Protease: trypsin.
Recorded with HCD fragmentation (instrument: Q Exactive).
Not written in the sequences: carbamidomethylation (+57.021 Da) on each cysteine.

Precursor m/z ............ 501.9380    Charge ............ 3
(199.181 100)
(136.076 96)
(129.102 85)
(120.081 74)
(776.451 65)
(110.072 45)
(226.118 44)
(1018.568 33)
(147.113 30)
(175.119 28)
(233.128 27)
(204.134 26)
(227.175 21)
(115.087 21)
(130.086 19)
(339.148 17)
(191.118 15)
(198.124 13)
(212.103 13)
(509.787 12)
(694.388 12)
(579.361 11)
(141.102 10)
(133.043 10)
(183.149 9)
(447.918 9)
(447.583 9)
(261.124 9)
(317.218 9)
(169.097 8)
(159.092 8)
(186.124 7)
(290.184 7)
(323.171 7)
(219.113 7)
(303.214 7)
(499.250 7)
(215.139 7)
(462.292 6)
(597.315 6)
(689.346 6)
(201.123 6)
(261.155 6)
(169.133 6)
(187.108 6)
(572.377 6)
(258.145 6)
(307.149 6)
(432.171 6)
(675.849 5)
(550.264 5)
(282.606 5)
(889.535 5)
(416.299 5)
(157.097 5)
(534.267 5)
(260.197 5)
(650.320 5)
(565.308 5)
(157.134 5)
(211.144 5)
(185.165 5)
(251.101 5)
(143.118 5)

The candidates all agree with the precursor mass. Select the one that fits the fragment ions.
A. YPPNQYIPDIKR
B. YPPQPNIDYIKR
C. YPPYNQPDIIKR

YPPQPNIDYIKR, labeled B. The b and y ion matches total 4 for A, 9 for B and 4 for C.

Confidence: 0.99
Ion assignments: imm. Y 136.08; y(1) 175.12; a(2) 233.13; b(2) 261.12; y(4) 2+ 290.18; y(2) 303.21; int PPQ 323.17; y(3) 416.30; y(11) 3+ 447.58; y(11) 3+ isotope 447.92; y(8) 2+ 509.79; int PPQPN 534.27; y(9)-NH3 2+ 565.31; y(4) 579.36; y(5) 694.39; y(8) 1018.57